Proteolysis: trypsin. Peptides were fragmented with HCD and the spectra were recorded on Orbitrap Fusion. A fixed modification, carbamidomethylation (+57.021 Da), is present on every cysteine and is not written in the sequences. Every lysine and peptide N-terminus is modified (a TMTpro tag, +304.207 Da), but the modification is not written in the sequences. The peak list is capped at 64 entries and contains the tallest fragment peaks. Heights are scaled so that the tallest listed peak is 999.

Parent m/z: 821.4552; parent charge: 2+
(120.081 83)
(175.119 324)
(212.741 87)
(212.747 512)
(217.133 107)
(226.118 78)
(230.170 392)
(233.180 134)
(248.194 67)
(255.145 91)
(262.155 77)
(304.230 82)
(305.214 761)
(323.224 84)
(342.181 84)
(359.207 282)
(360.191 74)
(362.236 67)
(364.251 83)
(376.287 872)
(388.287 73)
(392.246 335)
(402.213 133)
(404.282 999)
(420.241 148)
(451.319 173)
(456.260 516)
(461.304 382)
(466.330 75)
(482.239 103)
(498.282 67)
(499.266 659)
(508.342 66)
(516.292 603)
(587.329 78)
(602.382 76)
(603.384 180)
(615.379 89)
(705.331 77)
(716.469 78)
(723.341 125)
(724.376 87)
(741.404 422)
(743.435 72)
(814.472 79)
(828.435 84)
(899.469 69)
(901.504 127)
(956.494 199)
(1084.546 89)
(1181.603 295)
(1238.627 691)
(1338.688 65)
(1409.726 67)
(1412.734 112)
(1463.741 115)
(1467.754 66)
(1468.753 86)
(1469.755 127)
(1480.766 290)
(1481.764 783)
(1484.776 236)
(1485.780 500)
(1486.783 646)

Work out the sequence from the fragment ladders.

A precursor at m/z 821.4552 with charge 2+ means a neutral mass of 1640.896 Da.

y ladder (C-terminus first), start = water + proton (19.018):
y1 175.119: +156.101 = R
y 516.292: +341.173 = a gap of unknown composition
y 587.329: +71.037 = A
y 741.404: +154.075 = a gap (could be G + P, in either order)
y 828.435: +87.031 = S
y 899.469: +71.034 = A
y 956.494: +57.025 = G
y 1084.546: +128.052 = a gap (could be Q, or A + G, in either order)
y 1181.603: +97.057 = P
y 1238.627: +57.024 = G
Mass difference, last y ion to MH+: 403.28 = V with the terminal +304.21

Starting from a proton (1.007), the b series reads from the N-terminus:
b1 404.282: +403.275 = V with the terminal +304.21
b2 461.304: +57.022 = G
b4 615.379: +154.075 = a gap (could be G + P, in either order)
b 743.435: +128.056 = a gap (could be Q, or A + G, in either order)
b 814.472: +71.037 = A
b 901.504: +87.032 = S

The complement of y 1084.546 lies 57.01 from b 615.379: G
The complement of y 956.494 lies 71.04 from b 615.379: A

What the steps support is VGPGAGAS{154.075}A{341.173}R; they leave the rest open.

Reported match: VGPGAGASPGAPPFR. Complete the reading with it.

- PG: calculated 154.074, observed 154.075
- PPF: calculated 341.174, observed 341.173
Total: 1640.896 Da calculated, 1640.896 Da from the precursor.

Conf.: firm
Fragment annotation:
175.12	y1
516.29	y4
587.33	y5
741.40	y7
828.44	y8
899.47	y9
956.49	y10
1084.55	y12
1181.60	y13
1238.63	y14
404.28	b1
461.30	b2
615.38	b4
743.44	b6
814.47	b7
901.50	b8
402.21	y3-NH3
498.28	y4-H2O
499.27	y4-NH3
724.38	y7-NH3
376.29	a1
226.12	int(PGA)
342.18	int(PPF)
120.08	F immonium
305.21	cleaved tag